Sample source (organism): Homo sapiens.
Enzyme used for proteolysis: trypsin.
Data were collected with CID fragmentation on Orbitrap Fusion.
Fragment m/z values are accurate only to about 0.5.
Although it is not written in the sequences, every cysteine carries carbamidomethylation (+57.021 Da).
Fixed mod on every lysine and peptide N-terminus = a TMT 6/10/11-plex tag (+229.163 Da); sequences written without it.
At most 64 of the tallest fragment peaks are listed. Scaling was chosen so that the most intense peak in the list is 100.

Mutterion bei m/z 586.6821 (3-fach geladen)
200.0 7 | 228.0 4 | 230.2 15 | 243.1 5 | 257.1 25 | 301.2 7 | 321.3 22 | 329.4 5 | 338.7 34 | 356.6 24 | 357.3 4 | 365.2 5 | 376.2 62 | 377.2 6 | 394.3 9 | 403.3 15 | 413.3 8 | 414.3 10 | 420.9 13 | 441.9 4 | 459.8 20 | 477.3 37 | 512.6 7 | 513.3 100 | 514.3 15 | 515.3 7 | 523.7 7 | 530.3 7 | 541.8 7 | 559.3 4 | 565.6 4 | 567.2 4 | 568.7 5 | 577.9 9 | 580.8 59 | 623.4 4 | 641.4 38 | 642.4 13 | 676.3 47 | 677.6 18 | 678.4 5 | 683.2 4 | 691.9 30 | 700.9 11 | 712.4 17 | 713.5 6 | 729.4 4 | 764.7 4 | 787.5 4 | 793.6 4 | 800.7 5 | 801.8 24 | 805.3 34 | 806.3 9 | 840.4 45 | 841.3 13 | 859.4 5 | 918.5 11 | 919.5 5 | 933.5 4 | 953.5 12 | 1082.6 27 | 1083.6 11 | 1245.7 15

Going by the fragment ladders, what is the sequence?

The precursor sits at m/z 586.6821 with charge 3+, so the neutral mass is 1757.024 Da.

The y-ion series, read from the C-terminus, with a start of 19.018 (water plus a proton):
y1 376.2: +357.2 = K(+229.16)
y3 676.3: +300.1 = maybe H + Y, or N + W; order not shown
y4 805.3: +129.0 = E
y5 918.5: +113.2 = L/I
What remains between the final y ion and the whole peptide (MH+)? 839.5 = a stretch that the mass alone does not identify

b series, read from the N-terminus, starting from a proton (1.007):
b1 301.2: +300.2 = A with the terminal +229.16
b2 414.3: +113.1 = L/I
b4 641.4: +227.1 = maybe A + R, or L/I + N, or Q + V; order not shown
b5 712.4: +71.0 = A
b6 840.4: +128.0 = Q
b7 953.5: +113.1 = L/I
b8 1082.6: +129.1 = E
Whole peptide (MH+, less water) minus the last b ion: 657.4 = a stretch that the mass alone does not identify

That gives AL(227.1 Da)AQLE(300.1 Da)K; these steps do not settle the rest. Read L as L or I.

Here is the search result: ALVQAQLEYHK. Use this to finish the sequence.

- VQ: calculated 227.127, observed 227.1
- YH: calculated 300.122, observed 300.1
The peptide's calculated mass is 1757.024 Da.

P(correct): 0.99
Peak identities: 257.1: y2^2 or b3^2; 301.2: b1; 321.3: b4^2; 338.7: y3^2; 356.6: b5^2; 376.2: y1; 377.2: y1 M+1; 403.3: y4^2; 414.3: b2; 420.9: b6^2; 459.8: y5^2; 477.3: b7^2; 513.3: y2 or b3; 541.8: b8^2; 559.3: y7^2; 580.8: precursor-18^3; 641.4: b4; 642.4: b4 M+1; 676.3: y3; 691.9: b10^2; 712.4: b5; 713.5: b5 M+1; 729.4: y10^2; 787.5: y4-18; 805.3: y4; 806.3: y4 M+1; 840.4: b6; 841.3: b6 M+1; 918.5: y5; 919.5: y5 M+1; 953.5: b7; 1082.6: b8; 1083.6: b8 M+1; 1245.7: y8 or b9